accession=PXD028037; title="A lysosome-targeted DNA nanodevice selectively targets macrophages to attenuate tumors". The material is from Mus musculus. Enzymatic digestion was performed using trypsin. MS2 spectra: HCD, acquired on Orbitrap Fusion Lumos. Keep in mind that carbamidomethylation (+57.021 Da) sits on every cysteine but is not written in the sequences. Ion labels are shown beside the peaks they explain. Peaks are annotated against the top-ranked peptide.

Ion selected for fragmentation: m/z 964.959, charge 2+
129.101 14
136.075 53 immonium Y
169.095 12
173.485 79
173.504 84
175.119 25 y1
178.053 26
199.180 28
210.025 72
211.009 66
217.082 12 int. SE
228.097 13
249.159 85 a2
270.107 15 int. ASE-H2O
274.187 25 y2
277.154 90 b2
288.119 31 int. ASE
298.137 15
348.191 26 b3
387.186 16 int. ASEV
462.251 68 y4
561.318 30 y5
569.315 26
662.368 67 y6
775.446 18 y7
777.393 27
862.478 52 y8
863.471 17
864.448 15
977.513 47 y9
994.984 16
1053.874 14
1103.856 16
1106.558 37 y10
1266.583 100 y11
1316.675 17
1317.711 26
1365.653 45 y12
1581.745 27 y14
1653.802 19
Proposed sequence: YIASEVCEDSITVGMVR - 0.99
Chemical formula: C81H133N21O29S2
Calculated monoisotopic mass: 1927.9019 Da
Matched intensity: 59%
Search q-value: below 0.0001
Taxon: Mus musculus
Residues the ladder does not order: Y1-I2, S4-E5, G14-M15